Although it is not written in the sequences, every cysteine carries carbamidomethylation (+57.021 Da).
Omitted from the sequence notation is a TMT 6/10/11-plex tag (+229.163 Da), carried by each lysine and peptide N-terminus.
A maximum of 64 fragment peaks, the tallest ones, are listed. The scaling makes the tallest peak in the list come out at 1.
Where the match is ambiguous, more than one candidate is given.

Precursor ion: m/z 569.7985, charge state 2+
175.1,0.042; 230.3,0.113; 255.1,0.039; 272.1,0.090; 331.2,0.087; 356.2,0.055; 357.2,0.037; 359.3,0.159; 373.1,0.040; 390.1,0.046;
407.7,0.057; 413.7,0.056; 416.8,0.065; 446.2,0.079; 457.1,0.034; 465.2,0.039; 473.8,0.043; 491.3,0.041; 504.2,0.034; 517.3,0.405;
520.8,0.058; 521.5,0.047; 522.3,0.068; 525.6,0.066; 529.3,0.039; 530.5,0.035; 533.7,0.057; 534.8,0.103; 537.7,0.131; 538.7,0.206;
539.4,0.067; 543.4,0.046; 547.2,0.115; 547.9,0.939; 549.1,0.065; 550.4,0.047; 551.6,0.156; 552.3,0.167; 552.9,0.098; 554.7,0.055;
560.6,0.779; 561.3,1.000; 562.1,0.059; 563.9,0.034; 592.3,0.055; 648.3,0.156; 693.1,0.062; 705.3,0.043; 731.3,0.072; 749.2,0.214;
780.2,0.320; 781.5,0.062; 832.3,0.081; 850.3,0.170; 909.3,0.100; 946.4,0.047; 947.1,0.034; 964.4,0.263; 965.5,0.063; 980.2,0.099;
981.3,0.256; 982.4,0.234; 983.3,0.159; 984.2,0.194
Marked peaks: 175.1 y1 +R; 390.1 y3 +TN; 491.3 y4 +T; 592.3 y5 +T; 693.1 y6 +T; 780.2 y7 +S; 359.3 b1 +E; 446.2 b2 +S; 547.2 b3 +T; 648.3 b4 +T; 749.2 b5 +T; 850.3 b6 +T; 964.4 b7 +N; 272.1 y2-17; 373.1 y3-17; 529.3 b3-18; 731.3 b5-18; 832.3 b6-18; 946.4 b7-18; 331.2 a1; 560.6 prec-18^2; 965.5 b7 M+1
Plausible peptides:
  ESTTTTNR (99%)
Mods: only the fixed ones
Chemical formula: C42[13C]4H80N13[15N]O19
Calculated monoisotopic mass: 1137.5829 Da
Explained intensity: 35%
Backbone bonds with an ion: 7 of 7
Protein: MSL complex subunit 3 (Msl3, Q9WVG9)
Location: 300-307
Order taken from the database: none

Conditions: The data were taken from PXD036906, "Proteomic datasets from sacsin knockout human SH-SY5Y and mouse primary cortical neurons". The analysed material came from Mus musculus. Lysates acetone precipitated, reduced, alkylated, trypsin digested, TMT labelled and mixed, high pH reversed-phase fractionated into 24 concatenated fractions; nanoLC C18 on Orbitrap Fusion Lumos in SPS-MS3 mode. Protease used: trypsin. Fragmentation | CID. Expect fragment mass errors of up to 0.5 m/z.